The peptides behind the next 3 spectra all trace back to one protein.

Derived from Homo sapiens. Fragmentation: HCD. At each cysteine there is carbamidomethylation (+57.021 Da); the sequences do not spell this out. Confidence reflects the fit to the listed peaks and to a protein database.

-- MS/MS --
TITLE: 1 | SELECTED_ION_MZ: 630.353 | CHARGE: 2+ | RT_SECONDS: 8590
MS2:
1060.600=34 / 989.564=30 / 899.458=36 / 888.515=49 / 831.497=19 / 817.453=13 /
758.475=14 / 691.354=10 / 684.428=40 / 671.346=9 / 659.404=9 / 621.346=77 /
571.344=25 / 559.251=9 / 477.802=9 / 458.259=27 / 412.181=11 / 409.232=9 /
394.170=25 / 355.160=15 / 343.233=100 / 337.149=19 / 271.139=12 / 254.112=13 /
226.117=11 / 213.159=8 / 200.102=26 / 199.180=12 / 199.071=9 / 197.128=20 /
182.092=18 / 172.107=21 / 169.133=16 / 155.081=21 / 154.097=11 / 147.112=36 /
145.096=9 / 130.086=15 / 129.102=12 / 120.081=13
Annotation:
343.233  y3
621.346  precursor-18^2
888.515  y8
684.428  y6
147.112  y1
899.458  b9-18
1060.600  y10
989.564  y9
458.259  y4
200.102  b2
571.344  y5
172.107  a2
197.128  internal PV
831.497  y7
182.092  b2-18
169.133  internal PV-28
355.160  b4-17
130.086  y1-17
120.081  imm. F
254.112  b3-17
271.139  b3
129.102  y1-18
412.181  b5-17
559.251  b6-17
671.346  b7-18
Match: QAATGFLLDPVK
Reliability: confident
Also possible: none

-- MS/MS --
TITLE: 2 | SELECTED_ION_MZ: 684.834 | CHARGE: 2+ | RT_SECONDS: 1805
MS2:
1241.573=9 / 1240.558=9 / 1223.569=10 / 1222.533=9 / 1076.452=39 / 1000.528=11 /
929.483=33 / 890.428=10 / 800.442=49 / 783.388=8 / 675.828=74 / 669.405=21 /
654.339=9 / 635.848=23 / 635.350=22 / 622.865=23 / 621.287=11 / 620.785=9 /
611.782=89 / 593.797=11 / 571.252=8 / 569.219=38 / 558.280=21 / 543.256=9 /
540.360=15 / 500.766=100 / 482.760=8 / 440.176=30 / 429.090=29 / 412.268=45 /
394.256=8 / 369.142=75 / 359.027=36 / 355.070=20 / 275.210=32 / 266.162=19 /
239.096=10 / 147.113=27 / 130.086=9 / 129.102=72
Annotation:
500.766  y8^2
611.782  b11^2
369.142  b4
675.828  precursor-18^2
129.102  y1-18
800.442  y6
412.268  y3
1076.452  b10-18
569.219  b6
929.483  y7
275.210  y2
440.176  b5
147.113  y1
558.280  y9^2
669.405  y5
266.162  internal KH
540.360  y4
1000.528  y8
593.797  y10^2
1222.533  b11
130.086  y1-17
394.256  y3-18
Match: [Gln->pyro-Glu]-QAADAEMEKHKK
Reliability: confident
Also possible: none

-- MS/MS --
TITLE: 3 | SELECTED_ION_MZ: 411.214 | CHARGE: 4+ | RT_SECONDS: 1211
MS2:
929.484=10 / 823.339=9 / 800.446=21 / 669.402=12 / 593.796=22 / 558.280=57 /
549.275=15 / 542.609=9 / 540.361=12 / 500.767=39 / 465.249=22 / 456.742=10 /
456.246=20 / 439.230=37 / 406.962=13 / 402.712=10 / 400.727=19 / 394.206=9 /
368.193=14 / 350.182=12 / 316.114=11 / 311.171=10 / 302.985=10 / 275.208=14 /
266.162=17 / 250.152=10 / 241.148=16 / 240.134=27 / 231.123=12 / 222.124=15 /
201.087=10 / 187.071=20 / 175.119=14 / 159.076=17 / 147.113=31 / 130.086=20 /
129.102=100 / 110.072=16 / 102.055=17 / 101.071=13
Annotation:
129.102  y1-18
558.280  y9^2
500.767  y8^2
439.230  b4-17
147.113  y1
240.134  b2-17
465.249  y7^2
593.796  y10^2
800.446  y6
187.071  internal AD
456.246  y7-18^2
130.086  y1-17
400.727  y6^2
159.076  internal AD-28
266.162  internal KH
102.055  imm. E
110.072  imm. H
549.275  y9-18^2
368.193  b3-17
275.208  y2
406.962  precursor-17^4
101.071  a1
540.361  y4
669.402  y5
316.114  internal DAE
929.484  y7
201.087  internal AE
Match: QKQAADAEMEKHKK
Reliability: confident
Also possible: none

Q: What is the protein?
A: Plectin (PLEC, Q15149).